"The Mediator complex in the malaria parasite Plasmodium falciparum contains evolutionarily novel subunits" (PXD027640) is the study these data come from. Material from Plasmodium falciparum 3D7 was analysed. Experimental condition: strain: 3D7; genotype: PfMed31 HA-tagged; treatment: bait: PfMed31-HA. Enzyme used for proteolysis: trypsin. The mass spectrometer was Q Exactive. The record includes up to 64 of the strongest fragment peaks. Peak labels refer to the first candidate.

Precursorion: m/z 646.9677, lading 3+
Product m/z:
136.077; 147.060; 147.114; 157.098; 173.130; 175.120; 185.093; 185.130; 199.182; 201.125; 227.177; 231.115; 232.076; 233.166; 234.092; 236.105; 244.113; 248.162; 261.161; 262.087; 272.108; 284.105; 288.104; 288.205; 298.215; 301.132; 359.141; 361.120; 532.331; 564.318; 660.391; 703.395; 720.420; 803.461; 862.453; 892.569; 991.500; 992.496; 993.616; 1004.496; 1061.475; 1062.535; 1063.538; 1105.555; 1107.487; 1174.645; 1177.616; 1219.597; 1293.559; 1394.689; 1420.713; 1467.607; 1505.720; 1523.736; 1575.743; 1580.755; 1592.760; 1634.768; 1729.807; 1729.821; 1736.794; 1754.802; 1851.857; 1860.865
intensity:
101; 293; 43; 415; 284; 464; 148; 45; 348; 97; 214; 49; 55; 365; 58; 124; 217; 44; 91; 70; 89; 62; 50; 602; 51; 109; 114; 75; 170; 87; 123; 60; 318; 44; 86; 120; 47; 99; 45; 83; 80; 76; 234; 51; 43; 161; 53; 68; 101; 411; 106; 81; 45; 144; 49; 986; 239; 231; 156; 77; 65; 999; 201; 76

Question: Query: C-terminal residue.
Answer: Arginine, R.

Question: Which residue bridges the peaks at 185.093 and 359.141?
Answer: For a gap of 174.048, the match is cysteine (C) with propionamide, with residue mass 174.046.

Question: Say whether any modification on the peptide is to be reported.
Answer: Yes, record propionamide on C3.

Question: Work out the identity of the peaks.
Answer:
| m/z | ion |
|---|---|
| 175.120 | y1 |
| 288.205 | y2 |
| 564.318 | y4 |
| 720.420 | y5 |
| 1394.689 | y11 |
| 1523.736 | y12 |
| 1580.755 | y13 |
| 1754.802 | y14 |
| 1851.857 | y15 |
| 185.093 | b2 |
| 359.141 | b3 |
| 703.395 | y5-NH3 |
| 1004.496 | y7-NH3 |
| 1105.555 | y8-NH3 |
| 1219.597 | y9-NH3 |
| 1505.720 | y12-H2O |
| 1736.794 | y14-H2O |
| 157.098 | a2 |
| 232.076 | int C[+71.0371]G |
| 244.113 | int PC[+71.0371]-CO |
| 272.108 | int PC[+71.0371] |
| 361.120 | int C[+71.0371]GE |

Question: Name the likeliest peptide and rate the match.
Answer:
* SPC[+71.0371]GEGTNTWDRFELR: fairly high

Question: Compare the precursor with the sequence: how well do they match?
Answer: The expected m/z is 646.9636, making the error +6.3 ppm.

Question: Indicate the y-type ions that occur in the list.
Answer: y1, y2, y4, y5, y11, y12, y13, y14 and y15.

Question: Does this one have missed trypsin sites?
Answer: 1 missed, following R12.